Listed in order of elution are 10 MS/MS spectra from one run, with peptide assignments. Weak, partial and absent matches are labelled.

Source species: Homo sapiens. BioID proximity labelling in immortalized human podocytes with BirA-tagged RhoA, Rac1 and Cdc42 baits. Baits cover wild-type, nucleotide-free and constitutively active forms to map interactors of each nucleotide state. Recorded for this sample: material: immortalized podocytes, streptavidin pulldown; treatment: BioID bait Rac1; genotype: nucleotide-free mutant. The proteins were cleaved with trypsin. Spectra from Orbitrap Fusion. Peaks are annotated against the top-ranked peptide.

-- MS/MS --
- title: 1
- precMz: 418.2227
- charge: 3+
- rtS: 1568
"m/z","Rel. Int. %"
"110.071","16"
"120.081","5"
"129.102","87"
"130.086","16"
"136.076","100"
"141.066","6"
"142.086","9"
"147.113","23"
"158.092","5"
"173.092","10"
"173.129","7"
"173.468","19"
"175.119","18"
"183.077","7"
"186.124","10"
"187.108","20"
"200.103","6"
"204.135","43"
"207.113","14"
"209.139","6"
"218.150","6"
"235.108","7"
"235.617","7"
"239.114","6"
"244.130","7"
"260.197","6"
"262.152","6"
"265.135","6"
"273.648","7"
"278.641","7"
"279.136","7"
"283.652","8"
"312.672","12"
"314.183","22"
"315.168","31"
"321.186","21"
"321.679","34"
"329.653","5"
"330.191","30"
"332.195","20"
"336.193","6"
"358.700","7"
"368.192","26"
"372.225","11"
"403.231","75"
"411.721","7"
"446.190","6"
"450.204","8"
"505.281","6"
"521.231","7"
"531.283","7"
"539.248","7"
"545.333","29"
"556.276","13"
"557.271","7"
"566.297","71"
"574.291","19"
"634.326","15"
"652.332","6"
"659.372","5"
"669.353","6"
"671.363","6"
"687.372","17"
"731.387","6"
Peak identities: 147.11 (y1), 204.14 (y2), 332.20 (y3), 403.23 (y4), 566.30 (y5), 283.65 (y5 2+), 244.13 (b2), 372.23 (b3), 574.29 (b5), 687.37 (b6), 129.10 (y1-H2O), 130.09 (y1-NH3), 186.12 (y2-H2O), 187.11 (y2-NH3), 314.18 (y3-H2O), 315.17 (y3-NH3), 235.62 (b4-NH3 2+), 556.28 (b5-H2O), 278.64 (b5-H2O 2+), 279.14 (b5-NH3 2+), 669.35 (b6-H2O), 659.37 (a6), 200.10 (int. AQ), 207.11 (int. YA-CO), 235.11 (int. YA), 136.08 (imm Y)
Likeliest peptide: K[+58.0055]GKDSLYAQGK
How sure: favoured
Next best: KGK[+58.0055]DSLYAQGK (outside chance)
Positional isomers that this scan does not fully resolve.

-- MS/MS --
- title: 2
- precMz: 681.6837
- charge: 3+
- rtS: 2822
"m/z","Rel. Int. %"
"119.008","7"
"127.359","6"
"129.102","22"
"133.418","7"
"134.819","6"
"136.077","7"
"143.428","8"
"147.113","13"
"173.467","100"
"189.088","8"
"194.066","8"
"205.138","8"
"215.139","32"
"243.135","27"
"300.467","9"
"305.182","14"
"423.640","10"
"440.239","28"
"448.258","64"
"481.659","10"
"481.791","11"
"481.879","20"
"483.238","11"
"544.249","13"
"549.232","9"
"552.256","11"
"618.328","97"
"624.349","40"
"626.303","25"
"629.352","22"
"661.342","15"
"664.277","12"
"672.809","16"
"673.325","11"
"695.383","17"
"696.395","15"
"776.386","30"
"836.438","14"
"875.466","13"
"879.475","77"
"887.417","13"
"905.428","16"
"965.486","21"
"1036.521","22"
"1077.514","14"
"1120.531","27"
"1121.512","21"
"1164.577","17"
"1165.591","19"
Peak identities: 147.11 (y1), 624.35 (y6), 695.38 (y7), 879.48 (y9), 440.24 (y9 2+), 626.30 (b5), 836.44 (b7), 965.49 (b8), 1036.52 (b9), 1164.58 (b10), 129.10 (y1-H2O), 1165.59 (b10 iso1)
Likeliest peptide: [+27.9949]-GQQQRPLEAQPSAPGHSVK
How sure: outside chance

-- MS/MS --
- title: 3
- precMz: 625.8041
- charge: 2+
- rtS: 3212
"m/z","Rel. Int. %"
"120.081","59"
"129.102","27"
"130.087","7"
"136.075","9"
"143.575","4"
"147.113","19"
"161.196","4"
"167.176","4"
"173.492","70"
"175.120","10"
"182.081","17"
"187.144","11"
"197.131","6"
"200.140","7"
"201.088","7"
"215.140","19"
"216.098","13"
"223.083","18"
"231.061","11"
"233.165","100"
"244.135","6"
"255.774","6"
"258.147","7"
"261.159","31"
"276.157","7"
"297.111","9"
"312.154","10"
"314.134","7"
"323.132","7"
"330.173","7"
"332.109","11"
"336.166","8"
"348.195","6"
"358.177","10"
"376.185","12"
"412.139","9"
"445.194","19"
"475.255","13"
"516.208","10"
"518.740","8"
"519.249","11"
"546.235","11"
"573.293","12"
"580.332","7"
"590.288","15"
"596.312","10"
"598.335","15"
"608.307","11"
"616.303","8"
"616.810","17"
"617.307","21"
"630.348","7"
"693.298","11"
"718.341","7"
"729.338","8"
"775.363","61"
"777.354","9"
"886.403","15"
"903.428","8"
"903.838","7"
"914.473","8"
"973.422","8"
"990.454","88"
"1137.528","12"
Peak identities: 147.11 (y1), 376.19 (y3), 475.26 (y4), 590.29 (y5), 718.34 (y6), 775.36 (y7), 903.43 (y8), 1137.53 (y10), 261.16 (b2), 348.20 (b3), 990.45 (b9), 129.10 (y1-H2O), 130.09 (y1-NH3), 244.14 (y2-NH3), 358.18 (y3-H2O), 886.40 (y8-NH3), 973.42 (b9-NH3), 233.17 (a2), 616.81 (prec-H2O 2+), 617.31 (prec-NH3 2+), 216.10 (int. SQ), 120.08 (imm F)
Likeliest peptide: LFSQGQDVS[+27.9949]NK
How sure: probable
Chemical formula: C53H83N15O20
Calculated monoisotopic mass: 1249.5939 Da
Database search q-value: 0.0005
Order not shown by the fragments: none

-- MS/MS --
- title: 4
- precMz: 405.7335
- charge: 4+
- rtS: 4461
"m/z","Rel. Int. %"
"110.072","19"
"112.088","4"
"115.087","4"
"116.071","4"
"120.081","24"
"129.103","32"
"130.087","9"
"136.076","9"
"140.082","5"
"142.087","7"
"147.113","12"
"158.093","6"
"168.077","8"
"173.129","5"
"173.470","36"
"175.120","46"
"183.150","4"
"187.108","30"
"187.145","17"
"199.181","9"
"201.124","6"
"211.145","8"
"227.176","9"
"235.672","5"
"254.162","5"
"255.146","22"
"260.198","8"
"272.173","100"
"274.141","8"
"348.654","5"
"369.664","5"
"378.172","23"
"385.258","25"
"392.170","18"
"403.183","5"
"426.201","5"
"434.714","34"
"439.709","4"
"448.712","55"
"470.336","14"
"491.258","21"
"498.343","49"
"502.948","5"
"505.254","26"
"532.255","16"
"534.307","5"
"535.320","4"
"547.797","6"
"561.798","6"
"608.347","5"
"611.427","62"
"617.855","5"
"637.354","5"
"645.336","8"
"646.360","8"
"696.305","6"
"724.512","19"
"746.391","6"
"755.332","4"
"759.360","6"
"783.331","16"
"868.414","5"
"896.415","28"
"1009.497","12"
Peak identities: 175.12 (y1), 272.17 (y2), 385.26 (y3), 498.34 (y4), 611.43 (y5), 724.51 (y6), 502.95 (y12 3+), 201.12 (b2), 759.36 (b6), 896.42 (b7), 448.71 (b7 2+), 1009.50 (b8), 505.25 (b8 2+), 561.80 (b9 2+), 158.09 (y1-NH3), 254.16 (y2-H2O), 255.15 (y2-NH3), 608.35 (y10-H2O 2+), 439.71 (b7-H2O 2+), 173.13 (a2), 183.15 (int. IP-CO), 199.18 (int. II-CO), 211.15 (int. IP), 227.18 (int. II), 274.14 (int. SK[+58.0055]), 403.18 (int. SK[+58.0055]E), 110.07 (imm H), 112.09 (imm R-NH3)
Likeliest peptide: ISK[+58.0055]EQDHIIIIPR
How sure: uncertain

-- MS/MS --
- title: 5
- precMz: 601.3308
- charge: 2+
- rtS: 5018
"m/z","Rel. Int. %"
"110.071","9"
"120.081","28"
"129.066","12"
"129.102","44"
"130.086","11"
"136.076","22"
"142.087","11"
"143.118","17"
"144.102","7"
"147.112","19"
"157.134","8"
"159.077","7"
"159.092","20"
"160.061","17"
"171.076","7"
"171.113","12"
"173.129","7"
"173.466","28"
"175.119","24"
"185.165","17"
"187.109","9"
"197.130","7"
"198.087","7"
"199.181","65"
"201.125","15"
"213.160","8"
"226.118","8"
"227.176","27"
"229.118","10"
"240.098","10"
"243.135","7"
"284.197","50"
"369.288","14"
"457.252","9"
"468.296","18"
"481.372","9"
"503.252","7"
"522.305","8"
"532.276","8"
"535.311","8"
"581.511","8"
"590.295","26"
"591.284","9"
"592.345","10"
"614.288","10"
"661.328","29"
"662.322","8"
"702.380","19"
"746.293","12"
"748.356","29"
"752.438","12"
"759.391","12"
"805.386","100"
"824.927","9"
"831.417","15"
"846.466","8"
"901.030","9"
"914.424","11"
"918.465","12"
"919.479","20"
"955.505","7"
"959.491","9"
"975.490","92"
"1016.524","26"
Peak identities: 175.12 (y1), 503.25 (y5), 590.30 (y6), 661.33 (y7), 748.36 (y8), 805.39 (y9), 918.47 (y10), 975.49 (y11), 227.18 (b2), 284.20 (b3), 199.18 (a2), 143.12 (int. LG-CO), 159.08 (int. SA), 171.11 (int. LG)
Likeliest peptide: LLGLGSASGS[+27.9949]VGR
How sure: favoured
Next best: LLGLGSAS[+27.9949]GSVGR (outside chance)
Positional isomers that this scan does not fully resolve.

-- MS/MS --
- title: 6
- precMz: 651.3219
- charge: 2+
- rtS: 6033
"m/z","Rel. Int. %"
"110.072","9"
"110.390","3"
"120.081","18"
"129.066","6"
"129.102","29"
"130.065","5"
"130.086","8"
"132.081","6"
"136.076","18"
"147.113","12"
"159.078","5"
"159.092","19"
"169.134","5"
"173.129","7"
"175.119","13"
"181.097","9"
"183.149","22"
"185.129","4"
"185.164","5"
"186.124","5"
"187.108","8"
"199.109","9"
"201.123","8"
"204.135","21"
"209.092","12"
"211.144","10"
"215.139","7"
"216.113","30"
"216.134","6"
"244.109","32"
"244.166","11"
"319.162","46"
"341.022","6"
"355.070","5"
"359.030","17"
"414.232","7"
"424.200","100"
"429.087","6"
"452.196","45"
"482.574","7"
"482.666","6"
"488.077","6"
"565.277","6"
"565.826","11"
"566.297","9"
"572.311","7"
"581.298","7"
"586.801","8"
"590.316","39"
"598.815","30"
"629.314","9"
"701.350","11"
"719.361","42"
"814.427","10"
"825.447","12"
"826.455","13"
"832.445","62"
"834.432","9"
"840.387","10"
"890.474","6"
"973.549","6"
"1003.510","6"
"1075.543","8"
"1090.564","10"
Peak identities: 147.11 (y1), 204.14 (y2), 319.16 (y3), 590.32 (y6), 719.36 (y7), 832.45 (y8), 1075.54 (y10), 586.80 (y11 2+), 129.10 (y1-H2O), 130.09 (y1-NH3), 186.12 (y2-H2O), 187.11 (y2-NH3), 572.31 (y6-H2O), 701.35 (y7-H2O), 814.43 (y8-H2O), 209.09 (b2-H2O), 452.20 (b4-H2O), 565.28 (b5-H2O), 199.11 (a2), 159.09 (imm W)
Likeliest peptide: EPGWLEGTLN[+0.9840]GK
How sure: secure
Chemical formula: C58H88N14O20
Calculated monoisotopic mass: 1300.6299 Da
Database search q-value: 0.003
Order not shown by the fragments: G3-W4, G7-L9

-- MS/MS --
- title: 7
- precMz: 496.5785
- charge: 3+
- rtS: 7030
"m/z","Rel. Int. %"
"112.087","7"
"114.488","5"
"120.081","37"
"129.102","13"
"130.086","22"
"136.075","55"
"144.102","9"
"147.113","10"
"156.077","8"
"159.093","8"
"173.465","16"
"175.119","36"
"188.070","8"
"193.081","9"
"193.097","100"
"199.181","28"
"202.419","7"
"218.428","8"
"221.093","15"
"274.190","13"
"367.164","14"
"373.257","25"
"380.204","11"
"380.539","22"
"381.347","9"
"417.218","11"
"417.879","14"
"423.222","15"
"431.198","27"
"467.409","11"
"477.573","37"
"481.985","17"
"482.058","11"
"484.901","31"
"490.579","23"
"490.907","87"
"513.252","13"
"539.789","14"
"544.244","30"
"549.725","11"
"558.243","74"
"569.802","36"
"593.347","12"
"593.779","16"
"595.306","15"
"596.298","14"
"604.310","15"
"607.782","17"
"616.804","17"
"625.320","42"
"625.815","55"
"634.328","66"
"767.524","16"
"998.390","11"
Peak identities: 175.12 (y1), 274.19 (y2), 373.26 (y3), 513.25 (y8 2+), 569.80 (y9 2+), 380.20 (y9 3+), 634.33 (y10 2+), 477.57 (y11 3+), 221.09 (b2), 625.32 (y10-H2O 2+), 625.82 (y10-NH3 2+), 193.10 (a2), 490.58 (prec-H2O 3+), 490.91 (prec-NH3 3+), 112.09 (imm R-NH3), 120.08 (imm F), 136.08 (imm Y)
Likeliest peptide: GYELLFQPEVVR + a calcium ion in place of two protons (+37.947 Da) (site open)
How sure: probable

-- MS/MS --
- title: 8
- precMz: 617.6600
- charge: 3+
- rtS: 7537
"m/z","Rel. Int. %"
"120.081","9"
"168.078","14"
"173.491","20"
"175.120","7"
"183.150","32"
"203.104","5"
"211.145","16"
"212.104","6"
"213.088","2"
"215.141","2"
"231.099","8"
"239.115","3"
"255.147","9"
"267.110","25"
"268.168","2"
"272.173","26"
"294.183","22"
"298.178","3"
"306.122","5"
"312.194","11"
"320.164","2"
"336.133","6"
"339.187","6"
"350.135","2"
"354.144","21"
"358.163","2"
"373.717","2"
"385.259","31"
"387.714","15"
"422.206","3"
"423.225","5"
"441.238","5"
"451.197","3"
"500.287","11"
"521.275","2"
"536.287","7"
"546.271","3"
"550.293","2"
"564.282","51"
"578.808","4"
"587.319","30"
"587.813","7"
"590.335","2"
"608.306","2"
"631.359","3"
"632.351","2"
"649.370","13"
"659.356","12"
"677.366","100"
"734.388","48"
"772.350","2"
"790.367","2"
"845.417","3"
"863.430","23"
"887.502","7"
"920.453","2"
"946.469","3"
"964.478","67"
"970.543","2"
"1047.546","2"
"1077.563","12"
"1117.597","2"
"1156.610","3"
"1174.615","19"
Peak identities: 175.12 (y1), 734.39 (y6), 863.43 (y7), 964.48 (y8), 887.50 (b8), 1117.60 (b10), 845.42 (y7-H2O), 946.47 (y8-H2O), 970.54 (b9-H2O), 550.29 (b10-H2O 2+), 120.08 (imm F)
Likeliest peptide: MKTGLIDKTQ[+0.9840]EPFSVR
How sure: uncertain

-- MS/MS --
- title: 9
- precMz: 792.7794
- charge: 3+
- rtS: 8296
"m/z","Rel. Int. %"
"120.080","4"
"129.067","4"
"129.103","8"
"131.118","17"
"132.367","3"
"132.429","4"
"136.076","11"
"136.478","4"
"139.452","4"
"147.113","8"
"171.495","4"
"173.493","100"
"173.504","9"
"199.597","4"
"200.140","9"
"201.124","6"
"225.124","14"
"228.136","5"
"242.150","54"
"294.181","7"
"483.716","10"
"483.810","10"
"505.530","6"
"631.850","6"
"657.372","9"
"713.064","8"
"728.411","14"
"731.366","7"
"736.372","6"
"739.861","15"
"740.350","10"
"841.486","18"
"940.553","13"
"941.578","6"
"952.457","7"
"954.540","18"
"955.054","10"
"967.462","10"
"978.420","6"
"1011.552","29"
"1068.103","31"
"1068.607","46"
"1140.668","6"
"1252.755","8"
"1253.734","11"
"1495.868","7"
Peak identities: 147.11 (y1), 657.37 (y5), 728.41 (y6), 841.49 (y7), 940.55 (y8), 1068.61 (y9), 1252.76 (y11), 954.54 (y17 2+), 1011.55 (y18 2+), 1068.10 (y19 2+), 242.15 (b2), 129.10 (y1-H2O), 225.12 (b2-NH3), 200.14 (int. LN-CO), 228.14 (int. LN)
Likeliest peptide: LQLNGN[+0.9840]LQLELAQVLAQERPK
How sure: uncertain
Next best: LQLN[+0.9840]GNLQLELAQVLAQERPK (outside chance); LQLNGNLQLELAQ[+0.9840]VLAQERPK (outside chance); LQLNGNLQ[+0.9840]LELAQVLAQERPK (outside chance)
Positional isomers that this scan does not fully resolve.

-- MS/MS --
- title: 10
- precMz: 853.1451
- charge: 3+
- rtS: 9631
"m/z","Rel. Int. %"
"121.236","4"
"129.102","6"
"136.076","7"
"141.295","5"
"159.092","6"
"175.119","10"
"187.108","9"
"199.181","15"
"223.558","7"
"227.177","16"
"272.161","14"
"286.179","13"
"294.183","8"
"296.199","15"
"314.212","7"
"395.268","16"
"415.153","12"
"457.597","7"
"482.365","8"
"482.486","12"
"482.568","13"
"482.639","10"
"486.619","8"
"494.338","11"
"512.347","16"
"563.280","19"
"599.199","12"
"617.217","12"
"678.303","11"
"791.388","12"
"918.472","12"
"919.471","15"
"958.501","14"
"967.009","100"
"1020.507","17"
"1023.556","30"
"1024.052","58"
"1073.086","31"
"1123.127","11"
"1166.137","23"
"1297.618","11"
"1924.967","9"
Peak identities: no ion series assigned
Likeliest peptide: unassigned